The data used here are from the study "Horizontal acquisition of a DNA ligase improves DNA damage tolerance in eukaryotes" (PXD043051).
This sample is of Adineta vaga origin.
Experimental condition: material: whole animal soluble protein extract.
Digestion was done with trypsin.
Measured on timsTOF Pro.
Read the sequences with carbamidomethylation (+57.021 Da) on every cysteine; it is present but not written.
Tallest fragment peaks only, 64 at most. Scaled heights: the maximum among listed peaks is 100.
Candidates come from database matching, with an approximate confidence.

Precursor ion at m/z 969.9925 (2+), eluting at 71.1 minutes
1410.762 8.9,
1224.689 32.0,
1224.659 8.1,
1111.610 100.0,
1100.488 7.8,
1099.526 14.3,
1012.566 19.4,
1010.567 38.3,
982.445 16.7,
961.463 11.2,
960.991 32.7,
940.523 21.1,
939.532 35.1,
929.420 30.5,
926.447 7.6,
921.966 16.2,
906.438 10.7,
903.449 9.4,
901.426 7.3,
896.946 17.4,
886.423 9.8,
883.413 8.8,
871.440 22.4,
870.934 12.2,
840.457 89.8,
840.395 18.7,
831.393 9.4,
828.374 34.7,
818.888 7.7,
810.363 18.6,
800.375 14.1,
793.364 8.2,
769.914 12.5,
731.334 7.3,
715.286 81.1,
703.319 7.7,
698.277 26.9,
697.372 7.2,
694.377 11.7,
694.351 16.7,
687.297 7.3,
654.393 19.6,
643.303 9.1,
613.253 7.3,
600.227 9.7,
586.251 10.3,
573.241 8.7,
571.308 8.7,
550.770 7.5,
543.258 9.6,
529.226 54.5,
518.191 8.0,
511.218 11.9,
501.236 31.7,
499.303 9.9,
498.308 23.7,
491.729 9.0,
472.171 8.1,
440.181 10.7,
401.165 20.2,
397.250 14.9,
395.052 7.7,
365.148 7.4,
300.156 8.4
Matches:
* PTSDGAGEITAVGEGVTHLK	almost certain
Modifications: none | Calculated mass: 1937.9694 Da | Bond coverage: 14 of 19 | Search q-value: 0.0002 | Protein match: Enoyl reductase (ER) domain-containing protein (EDS130_LOCUS28879, A0A815Z6G9) | Residues: 63-82
Marked peaks:
- y11, 1111.610
- y8, 840.457
- b8, 715.286
- b6, 529.226
- y10, 1010.567
- y9, 939.532
- b9, 828.374
- precursor-H2O^2+, 960.991
- y12, 1224.689
- b10, 929.420
- y4, 498.308
- y18^2+ isotope, 871.440
- b4, 401.165
- y6, 654.393
- b18^2+, 840.395
- b9-H2O, 810.363
- b19^2+, 896.946
- b11-H2O, 982.445
- y3, 397.250
- b12, 1099.526
- a9, 800.375
- y16^2+, 769.914
- y18^2+, 870.934
- b6-H2O, 511.218
- precursor-NH3^2+, 961.463
- b5-H2O, 440.181
- b7, 586.251
- b18-H2O^2+, 831.393
- y14, 1410.762
- internal GEI, 300.156
- a10, 901.426
- a8, 687.297
- y14-NH3^2+, 697.372